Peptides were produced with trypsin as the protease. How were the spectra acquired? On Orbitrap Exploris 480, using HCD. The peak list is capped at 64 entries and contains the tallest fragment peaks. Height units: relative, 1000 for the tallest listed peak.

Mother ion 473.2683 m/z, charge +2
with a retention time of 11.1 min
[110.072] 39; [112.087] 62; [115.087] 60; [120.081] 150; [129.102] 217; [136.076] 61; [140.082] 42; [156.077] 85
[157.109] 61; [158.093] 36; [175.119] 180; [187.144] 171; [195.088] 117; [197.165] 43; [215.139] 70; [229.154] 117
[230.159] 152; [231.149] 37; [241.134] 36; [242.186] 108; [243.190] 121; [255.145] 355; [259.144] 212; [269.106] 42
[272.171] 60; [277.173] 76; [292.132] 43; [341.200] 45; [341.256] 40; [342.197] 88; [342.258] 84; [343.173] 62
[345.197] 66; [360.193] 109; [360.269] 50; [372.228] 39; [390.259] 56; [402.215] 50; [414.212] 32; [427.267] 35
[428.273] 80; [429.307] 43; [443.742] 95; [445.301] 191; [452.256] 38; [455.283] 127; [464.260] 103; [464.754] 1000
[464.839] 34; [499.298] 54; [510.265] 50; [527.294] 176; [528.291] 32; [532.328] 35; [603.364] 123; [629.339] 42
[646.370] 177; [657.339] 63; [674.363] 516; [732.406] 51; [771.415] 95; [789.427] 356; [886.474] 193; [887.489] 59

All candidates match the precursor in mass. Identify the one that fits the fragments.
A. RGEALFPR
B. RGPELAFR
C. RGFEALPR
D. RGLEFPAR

A, RGEALFPR.

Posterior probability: 99%
Ions assigned: [(112.087, "Imm-R-NH3"), (120.081, "Imm-F"), (157.109, "y1-H2O"), (158.093, "y1-NH3"), (175.119, "y1"), (255.145, "y2-NH3"), (272.171, "y2"), (343.173, "b3"), (402.215, "y3-NH3"), (414.212, "b4"), (464.260, "p-H2O++"), (464.754, "p-NH3++"), (499.298, "a5"), (510.265, "b5-NH3"), (527.294, "b5"), (532.328, "y4"), (603.364, "y5"), (646.370, "a6"), (657.339, "b6-NH3"), (674.363, "b6"), (732.406, "y6"), (771.415, "b7"), (789.427, "y7")]